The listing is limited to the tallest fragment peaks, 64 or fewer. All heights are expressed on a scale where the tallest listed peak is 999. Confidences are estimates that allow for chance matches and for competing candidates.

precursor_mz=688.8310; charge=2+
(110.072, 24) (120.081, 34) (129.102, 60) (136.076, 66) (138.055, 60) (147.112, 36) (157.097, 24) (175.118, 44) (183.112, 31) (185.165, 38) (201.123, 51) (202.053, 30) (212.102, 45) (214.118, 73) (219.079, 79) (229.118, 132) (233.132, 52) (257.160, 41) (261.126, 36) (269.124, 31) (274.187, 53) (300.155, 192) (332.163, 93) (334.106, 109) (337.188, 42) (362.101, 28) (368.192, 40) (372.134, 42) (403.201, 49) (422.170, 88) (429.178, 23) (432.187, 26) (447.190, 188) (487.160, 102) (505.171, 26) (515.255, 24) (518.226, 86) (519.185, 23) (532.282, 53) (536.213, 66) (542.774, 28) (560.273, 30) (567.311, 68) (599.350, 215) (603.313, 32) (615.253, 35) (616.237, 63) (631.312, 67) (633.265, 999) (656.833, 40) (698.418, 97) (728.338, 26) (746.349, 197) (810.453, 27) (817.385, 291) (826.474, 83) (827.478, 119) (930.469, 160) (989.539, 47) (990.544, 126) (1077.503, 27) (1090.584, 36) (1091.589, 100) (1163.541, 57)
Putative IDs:
1. LDAM[+15.9949]IAIPNC[+57.0215]DK | 99%
PTMs: oxidation on M4 and carbamidomethylation on C10; Chemical formula: C57H97N15O20S2; Calculated monoisotopic mass: 1375.6476 Da; Mass error: -0.1 ppm; Explained intensity: 67%; Cleavages seen: 9 of 11; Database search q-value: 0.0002; Order taken from the database: L1-D2, C10-D11
Identified fragments: 633.265 -> y5; 817.385 -> y7; 746.349 -> y6; 300.155 -> b3; 447.190 -> b4; 930.469 -> y8; 229.118 -> b2; 334.106 -> DAM[+15.9949] internal; 487.160 -> PNC[+57.0215]D internal; 332.163 -> AM[+15.9949]I internal; 422.170 -> y3; 219.079 -> AM[+15.9949] internal; 567.311 -> b6-64; 631.312 -> b6; 536.213 -> y4; 616.237 -> y5-17; 129.102 -> y1-18; 532.282 -> a5; 233.132 -> M[+15.9949]I-28 internal; 201.123 -> a2; 403.201 -> AM[+15.9949]IA internal; 212.102 -> PN internal; 372.134 -> PNC[+57.0215] internal; 656.833 -> prec-64(2+); 261.126 -> M[+15.9949]I internal; 147.112 -> y1; 615.253 -> y5-18; 603.313 -> a6; 560.273 -> b5; 1077.503 -> y9; 728.338 -> y6-18; 519.185 -> y4-17; 429.178 -> b4-18
Another precursor seems to contribute: VGGATYQVPVEVR/2 at m/z 687.87, with 157.097 -> b2; 175.118 -> y1; 214.118 -> b3; 274.187 -> y2; 599.350 -> y5; 698.418 -> y6; 826.474 -> y7; 989.539 -> y8; 1090.584 -> y9

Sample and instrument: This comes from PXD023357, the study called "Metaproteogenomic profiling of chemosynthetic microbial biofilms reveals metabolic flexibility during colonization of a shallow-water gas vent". Sample details: organism: microbial mat metagenome (Epsilon- and Gammaproteobacteria); material: filamentous microbial biofilm; setting: shallow-water marine gas vent, about 3 m depth; extract: total protein, Laemmli buffer and urea, in-gel trypsin digest; method: label-free nanoLC-MS/MS, C18, Q Exactive HF, data-dependent acquisition. The peptides come from proteins digested with trypsin.